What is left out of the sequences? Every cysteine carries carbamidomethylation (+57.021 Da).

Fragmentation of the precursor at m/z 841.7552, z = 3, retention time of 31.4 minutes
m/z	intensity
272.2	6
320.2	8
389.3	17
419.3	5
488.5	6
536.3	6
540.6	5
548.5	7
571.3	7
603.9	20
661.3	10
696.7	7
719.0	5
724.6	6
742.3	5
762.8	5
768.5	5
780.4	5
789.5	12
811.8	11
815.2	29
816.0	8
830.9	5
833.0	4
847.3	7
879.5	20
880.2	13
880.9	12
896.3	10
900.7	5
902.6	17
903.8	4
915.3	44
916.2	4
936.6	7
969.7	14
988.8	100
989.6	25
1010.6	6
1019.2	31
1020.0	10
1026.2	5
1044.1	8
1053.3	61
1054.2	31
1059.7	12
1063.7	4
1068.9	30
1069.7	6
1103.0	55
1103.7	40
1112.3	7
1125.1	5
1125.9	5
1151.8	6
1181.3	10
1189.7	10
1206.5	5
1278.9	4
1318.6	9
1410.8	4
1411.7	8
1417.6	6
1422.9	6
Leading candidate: YGVVEFAEDGSVISIEEKPTEPK
Probability: 0.90
Close rivals: n/a
PTMs: none | Calculated monoisotopic mass: 2522.2428 Da | Mass error: +0.4 ppm | Intensity explained: 39% | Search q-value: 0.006 | Organism: Eubacterium limosum | Precursor neutral mass: 2522.244 Da
Marked peaks:
mz,ion
988.8,y18++
1053.3,y19++
1103.0,y20++
915.3,y17++
815.2,y15++
879.5,y16++
1044.1,y19-H2O++
320.2,b3+
571.3,y5+
1010.6,b9+
419.3,b4+

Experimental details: The biological material was derived from Eubacterium limosum. Sample details: strain: ATCC 8486; material: cells; medium: defined medium with 50 mM proline betaine; treatment: growth substrate proline betaine. Cleavage enzyme: trypsin. These spectra were measured on Orbitrap Fusion. Expect fragment mass errors of up to 0.5 m/z.